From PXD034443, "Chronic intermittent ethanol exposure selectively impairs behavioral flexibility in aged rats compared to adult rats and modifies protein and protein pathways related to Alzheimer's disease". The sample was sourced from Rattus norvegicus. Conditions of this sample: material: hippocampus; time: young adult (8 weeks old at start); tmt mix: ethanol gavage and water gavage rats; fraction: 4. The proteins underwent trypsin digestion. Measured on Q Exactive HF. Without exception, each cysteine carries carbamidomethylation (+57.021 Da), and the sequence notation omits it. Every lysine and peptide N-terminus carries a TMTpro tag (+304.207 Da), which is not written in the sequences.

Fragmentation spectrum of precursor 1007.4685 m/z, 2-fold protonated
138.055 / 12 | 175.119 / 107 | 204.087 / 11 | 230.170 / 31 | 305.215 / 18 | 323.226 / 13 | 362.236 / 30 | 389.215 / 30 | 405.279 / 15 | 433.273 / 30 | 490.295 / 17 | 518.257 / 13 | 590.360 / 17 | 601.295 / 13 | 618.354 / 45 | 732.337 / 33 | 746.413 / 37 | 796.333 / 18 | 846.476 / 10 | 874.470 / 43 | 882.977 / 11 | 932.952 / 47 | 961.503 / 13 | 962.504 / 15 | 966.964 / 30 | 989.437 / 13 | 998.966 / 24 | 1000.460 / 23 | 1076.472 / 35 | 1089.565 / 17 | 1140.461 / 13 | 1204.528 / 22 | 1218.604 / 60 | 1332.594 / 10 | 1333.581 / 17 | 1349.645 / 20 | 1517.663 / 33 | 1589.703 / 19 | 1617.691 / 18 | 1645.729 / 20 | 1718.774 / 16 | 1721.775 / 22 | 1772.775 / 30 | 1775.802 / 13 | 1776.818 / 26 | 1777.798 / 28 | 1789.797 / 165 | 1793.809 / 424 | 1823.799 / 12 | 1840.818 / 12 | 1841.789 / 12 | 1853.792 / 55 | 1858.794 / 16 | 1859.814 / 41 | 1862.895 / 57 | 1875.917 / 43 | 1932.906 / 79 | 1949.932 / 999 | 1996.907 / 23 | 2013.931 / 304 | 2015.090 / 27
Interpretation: GAGQQQSQEMM[Oxidation]EVDR
How sure: 0.95
Close rivals: GAGQQQSQEM[Oxidation]MEVDR [0.05]
Mods: oxidation on M11; Calculated monoisotopic mass: 2012.9216 Da; Explained intensity: 30%; Backbone bonds with an ion: 13 of 14; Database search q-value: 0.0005; Species: Rattus norvegicus; Measured neutral mass: 2012.922 Da; Residues whose order the peaks leave open: V13-D14
Annotation for the leading candidate: 2013.93 is precursor, 175.12 is y1, 1218.60 is b9, 618.35 is b4, 874.47 is b6, 746.41 is b5, 1076.47 is y9-CH4SO, 1517.66 is y13-CH4SO, 732.34 is y6-CH4SO, 433.27 is b2, 389.22 is y3, 362.24 is b1, 1204.53 is y10-CH4SO, 1349.65 is b10, 305.22 is cleaved tag, 796.33 is y6, 1089.57 is b8, 490.30 is b3, 590.36 is a4, 962.50 is b7 isotope, 405.28 is a2, 1140.46 is y9, 518.26 is y4, 961.50 is b7, 601.30 is y5-CH4SO, 989.44 is y8-CH4SO, 846.48 is a6, 1332.59 is y11-CH4SO